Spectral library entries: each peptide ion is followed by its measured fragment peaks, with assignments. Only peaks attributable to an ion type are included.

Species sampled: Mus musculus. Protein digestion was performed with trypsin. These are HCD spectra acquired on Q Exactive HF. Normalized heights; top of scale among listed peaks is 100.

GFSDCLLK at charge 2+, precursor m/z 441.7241
120.081 100 imm F
129.102 17 y(1)-18
130.086 18 y(1)-17
147.113 28 y(1)
177.102 99 a(2)
199.181 1 int(LL-28)
203.066 2 int(SD)
205.097 12 b(2)
227.176 1 int(LL)
242.187 3 y(2)-18
260.197 17 y(2)
306.075 18 int(SDC)
332.128 4 int(DCL)
373.280 3 y(3)
404.208 1 y(7)-18(2+)
419.160 18 int(SDCL)
432.720 2 precursor-18(2+)
476.290 11 y(4)
591.314 8 y(5)
605.235 1 b(6)-18
678.349 57 y(6)
Probability: 99%

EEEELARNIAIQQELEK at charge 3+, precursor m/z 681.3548
101.071 30 imm Q
102.055 58 a(1)
129.102 84 y(1)-18
130.087 63 y(1)-17
147.113 100 y(1)
231.097 34 a(2)
241.082 79 b(2)-18
258.145 23 y(2)-18
259.093 53 b(2)
276.156 22 y(2)
360.140 38 a(3)
370.125 20 b(3)-18
499.167 21 b(4)-18
518.281 11 y(4)
595.324 19 y(15)(3+)
628.329 16 y(5)-18
646.341 34 y(5)
675.342 72 precursor-18(3+)
706.895 31 y(12)(2+)
707.402 41 y(12)(2+)+i
756.381 20 y(6)-18
757.373 28 y(6)-17
763.447 31 y(13)(2+)
774.398 53 y(6)
819.443 18 y(14)-17(2+)
827.956 28 y(14)(2+)
883.968 10 y(15)-17(2+)
887.487 63 y(7)
892.477 56 y(15)(2+)
953.437 52 b(8)-18
958.527 49 y(8)
971.450 19 b(8)
1066.517 11 b(9)-18
1137.566 25 b(10)-18
Probability: 99%

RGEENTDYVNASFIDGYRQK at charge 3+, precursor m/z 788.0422
101.072 13 imm Q
120.081 44 imm F
129.102 28 y(1)-18
130.087 15 y(1)-17
136.076 86 imm Y
147.113 37 y(1)
326.184 16 y(5)(2+)
401.671 11 b(7)(2+)
483.200 21 b(8)(2+)
513.776 18 y(8)(2+)
532.739 17 b(9)(2+)
557.293 16 y(9)(2+)
589.760 12 b(10)(2+)
592.808 14 y(10)(2+)
625.274 43 b(11)(2+)
649.835 11 y(11)(2+)
651.363 52 y(5)
749.369 5 y(6)-17
766.385 70 y(6)
782.372 20 precursor-17(3+)
802.333 89 b(7)
879.469 61 y(7)
965.397 100 b(8)
1026.538 43 y(8)
1036.466 13 a(9)
1064.464 61 b(9)
1113.570 56 y(9)
1178.509 20 b(10)
1184.608 26 y(10)
1249.540 7 b(11)
1281.633 5 y(11)-17
1298.653 41 y(11)
1336.581 14 b(12)
1483.651 6 b(13)
Probability: 99%

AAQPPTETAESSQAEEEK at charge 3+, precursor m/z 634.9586
101.071 100 imm Q
102.055 30 imm E
115.087 25 a(2)
129.102 19 y(1)-18
130.086 9 y(1)-17
143.081 43 b(2)
145.097 3 int(TA-28)
147.113 22 y(1)
173.092 10 int(TA)
175.072 4 int(SS)
200.102 10 int(AQ)
201.087 22 int(AE)
213.087 5 int(TE-18)
216.097 4 int(SQ)
231.098 9 int(TE)
258.145 10 y(2)-18
271.139 30 b(3)
276.155 16 y(2)
296.159 9 int(PPT)
302.137 3 int(ETA)
310.142 3 int(PTE-18)
328.151 3 int(PTE)
387.187 12 y(3)-18
405.201 12 y(3)
425.202 15 int(PPTE)
516.230 4 y(4)-18
526.251 11 int(PPTET)
534.242 19 y(4)
597.285 11 int(PPTETA)
605.279 44 y(5)
695.338 15 b(7)
716.313 10 y(6)-17
733.335 20 y(6)
768.344 10 y(14)(2+)
778.372 4 b(8)-18
796.379 14 b(8)
807.865 21 y(15)-18(2+)
808.362 29 y(15)-18(2+)+i
816.866 90 y(15)(2+)
820.369 30 y(7)
867.422 10 b(9)
889.389 4 y(8)-18
907.398 48 y(8)
1036.443 29 y(9)
1107.482 13 y(10)
Probability: 99%